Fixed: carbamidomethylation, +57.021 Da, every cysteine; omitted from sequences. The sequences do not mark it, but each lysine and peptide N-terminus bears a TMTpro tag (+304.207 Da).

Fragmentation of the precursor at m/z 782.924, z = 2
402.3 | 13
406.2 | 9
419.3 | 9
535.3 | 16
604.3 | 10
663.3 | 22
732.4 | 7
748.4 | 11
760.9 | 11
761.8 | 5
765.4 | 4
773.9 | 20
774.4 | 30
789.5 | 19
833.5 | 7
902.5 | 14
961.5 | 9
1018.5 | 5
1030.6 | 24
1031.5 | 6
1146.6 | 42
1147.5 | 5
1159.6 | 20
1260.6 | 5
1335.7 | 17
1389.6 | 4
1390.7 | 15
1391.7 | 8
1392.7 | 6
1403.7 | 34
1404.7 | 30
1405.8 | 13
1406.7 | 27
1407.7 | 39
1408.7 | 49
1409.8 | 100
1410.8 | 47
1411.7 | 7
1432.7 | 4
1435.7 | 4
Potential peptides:
#1 TEQIGQGQPFR, 99%
Mods: only the fixed ones
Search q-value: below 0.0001
Source protein: Catalyzes the cleavage of p-aminobenzoyl-glutamate to p-aminobenzoate and glutamate, subunit A (KY5_0868, A0A291Q315)
Location: 352-362
Taxon: Streptomyces formicae
Observed mass: 1563.833 Da
Residues the ladder does not order: P9-F10
Peak identities: y(3)-NH3 at 402.3, b(1) at 406.2, y(3) at 419.3, b(2) at 535.3, y(5) at 604.3, b(3) at 663.3, y(6) at 732.4, a(4) at 748.4, prec-H2O^2 at 773.9, y(7) at 789.5, b(5) at 833.5, y(8) at 902.5, b(6) at 961.5, b(7) at 1018.5, y(9) at 1030.6, y(9) M+1 at 1031.5, b(8) at 1146.6, b(8) M+1 at 1147.5, y(10) at 1159.6, b(10) at 1390.7, b(10) M+1 at 1391.7

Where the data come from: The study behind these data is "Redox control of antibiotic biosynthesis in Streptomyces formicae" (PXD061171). Taxonomy: Streptomyces formicae. Sample conditions: material: whole-cell biomass; medium: SFM agar; time: 5 days growth. The protein sample was treated with trypsin for digestion. Tandem mass spectra were obtained on Orbitrap Eclipse by means of CID fragmentation. Fragments were measured at unit resolution, so match them within 0.5 m/z.